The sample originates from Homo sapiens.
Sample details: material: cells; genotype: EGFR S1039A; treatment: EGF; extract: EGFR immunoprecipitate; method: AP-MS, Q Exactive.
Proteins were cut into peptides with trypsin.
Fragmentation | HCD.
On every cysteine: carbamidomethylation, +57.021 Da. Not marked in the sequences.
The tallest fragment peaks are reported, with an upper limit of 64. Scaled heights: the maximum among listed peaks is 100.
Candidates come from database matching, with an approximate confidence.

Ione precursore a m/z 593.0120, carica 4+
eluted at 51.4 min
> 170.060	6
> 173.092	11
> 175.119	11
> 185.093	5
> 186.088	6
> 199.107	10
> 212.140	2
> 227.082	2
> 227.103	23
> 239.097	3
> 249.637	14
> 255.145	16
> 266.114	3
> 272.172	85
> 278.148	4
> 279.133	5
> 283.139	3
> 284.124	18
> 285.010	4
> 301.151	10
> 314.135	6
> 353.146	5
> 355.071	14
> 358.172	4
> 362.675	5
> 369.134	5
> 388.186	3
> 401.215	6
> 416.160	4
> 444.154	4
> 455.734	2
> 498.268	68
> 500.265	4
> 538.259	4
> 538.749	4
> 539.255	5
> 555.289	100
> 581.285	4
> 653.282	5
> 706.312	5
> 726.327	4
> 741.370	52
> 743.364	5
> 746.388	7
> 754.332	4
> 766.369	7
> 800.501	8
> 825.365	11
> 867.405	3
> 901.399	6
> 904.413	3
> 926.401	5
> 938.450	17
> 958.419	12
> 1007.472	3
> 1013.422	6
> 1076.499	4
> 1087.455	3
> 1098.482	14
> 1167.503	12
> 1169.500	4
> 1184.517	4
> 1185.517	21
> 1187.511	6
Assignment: ATGQVCHALCSPEGCWGPEPR
Match probability: 0.98
Chemical formula: C98H149N31O32S3
Monoisotopic mass: 2368.0147 Da
Explained intensity: 79%
Source protein: Epidermal growth factor receptor (EGFR, P00533)
Location: 501-521
Organism: Homo sapiens
Residues the ladder does not order: A1-T2, G3-Q4, V5-H7
Peaks accounted for:
> 170.060	6 "none"
> 173.092	11 "b2"
> 175.119	11 "y1"
> 185.093	5 "int SP"
> 186.088	6 "int GQ"
> 199.107	10 "int PE-CO"
> 212.140	2 "none"
> 227.082	2 "none"
> 227.103	23 "int PE"
> 239.097	3 "none"
> 249.637	14 "y4++"
> 255.145	16 "y2-NH3"
> 266.114	3 "int PEG-H2O"
> 272.172	85 "y2"
> 278.148	4 "y5++"
> 279.133	5 "none"
> 283.139	3 "none"
> 284.124	18 "int PEG"
> 285.010	4 "none"
> 301.151	10 "none"
> 314.135	6 "int SPE"
> 353.146	5 "none"
> 355.071	14 "none"
> 358.172	4 "b4"
> 362.675	5 "y6-NH3++"
> 369.134	5 "int CHA"
> 388.186	3 "none"
> 401.215	6 "y3"
> 416.160	4 "none"
> 444.154	4 "int PEGC"
> 455.734	2 "none"
> 498.268	68 "y4"
> 500.265	4 "none"
> 538.259	4 "y5-NH3"
> 538.749	4 "none"
> 539.255	5 "none"
> 555.289	100 "y5"
> 581.285	4 "none"
> 653.282	5 "none"
> 706.312	5 "b13++"
> 726.327	4 "none"
> 741.370	52 "y6"
> 743.364	5 "none"
> 746.388	7 "none"
> 754.332	4 "b7"
> 766.369	7 "none"
> 800.501	8 "none"
> 825.365	11 "b8"
> 867.405	3 "none"
> 901.399	6 "y7"
> 904.413	3 "none"
> 926.401	5 "none"
> 938.450	17 "b9"
> 958.419	12 "y8"
> 1007.472	3 "none"
> 1013.422	6 "none"
> 1076.499	4 "none"
> 1087.455	3 "y9"
> 1098.482	14 "b10"
> 1167.503	12 "b11-H2O"
> 1169.500	4 "none"
> 1184.517	4 "y10"
> 1185.517	21 "b11"
> 1187.511	6 "none"